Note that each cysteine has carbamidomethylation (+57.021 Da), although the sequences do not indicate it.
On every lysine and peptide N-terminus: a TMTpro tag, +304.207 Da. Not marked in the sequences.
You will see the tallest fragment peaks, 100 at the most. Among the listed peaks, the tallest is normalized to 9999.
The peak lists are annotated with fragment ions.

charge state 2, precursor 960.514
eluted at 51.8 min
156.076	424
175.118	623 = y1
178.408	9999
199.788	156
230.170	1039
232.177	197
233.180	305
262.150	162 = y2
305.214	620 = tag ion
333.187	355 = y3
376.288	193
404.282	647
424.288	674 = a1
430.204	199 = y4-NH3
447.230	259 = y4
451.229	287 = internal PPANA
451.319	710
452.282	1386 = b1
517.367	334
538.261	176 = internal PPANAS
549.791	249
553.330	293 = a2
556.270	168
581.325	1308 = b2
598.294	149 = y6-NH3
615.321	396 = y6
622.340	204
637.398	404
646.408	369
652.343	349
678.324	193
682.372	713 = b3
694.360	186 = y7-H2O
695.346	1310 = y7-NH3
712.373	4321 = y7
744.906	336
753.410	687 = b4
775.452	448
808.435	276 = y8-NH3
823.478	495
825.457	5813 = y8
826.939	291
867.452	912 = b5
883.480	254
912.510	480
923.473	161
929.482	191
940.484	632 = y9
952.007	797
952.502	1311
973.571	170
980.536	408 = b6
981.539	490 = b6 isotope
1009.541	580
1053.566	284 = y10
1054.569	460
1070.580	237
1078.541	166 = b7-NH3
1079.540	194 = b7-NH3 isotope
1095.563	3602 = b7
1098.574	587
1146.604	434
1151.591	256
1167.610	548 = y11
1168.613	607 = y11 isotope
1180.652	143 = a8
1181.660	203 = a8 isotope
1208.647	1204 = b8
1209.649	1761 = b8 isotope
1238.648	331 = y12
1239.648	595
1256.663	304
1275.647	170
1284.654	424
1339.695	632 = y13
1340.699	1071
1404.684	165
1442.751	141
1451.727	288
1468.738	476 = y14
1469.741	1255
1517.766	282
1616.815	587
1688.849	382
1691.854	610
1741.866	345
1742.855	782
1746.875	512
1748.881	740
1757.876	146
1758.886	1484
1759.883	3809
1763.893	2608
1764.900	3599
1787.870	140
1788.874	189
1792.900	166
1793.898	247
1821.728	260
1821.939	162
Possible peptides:
- FETANLDIPPANASR: 0.99
Modified residues: only the fixed ones | Chemical formula: C78[13C]7H135N21[15N]2O27 | Matched intensity: 42% | From protein: RNA-binding protein 12 (RBM12, Q9NTZ6) | Residues: 90-104 | Species: Homo sapiens | Observed mass: 1919.013 Da | Order taken from the database: P10-A11

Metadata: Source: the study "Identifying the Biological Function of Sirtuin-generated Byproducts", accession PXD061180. The sample was sourced from Homo sapiens. Sample details: strain: HCT116; material: cell lysate; extract: soluble fraction after 48-58 °C heat gradient; multiplexed treatments: water control, O-acetyl-ADP-ribose, ADP-ribose, nicotinamide, NAD, AMP (1 mM each). Enzyme: trypsin. Instrument = Orbitrap Fusion Lumos; fragmentation = HCD.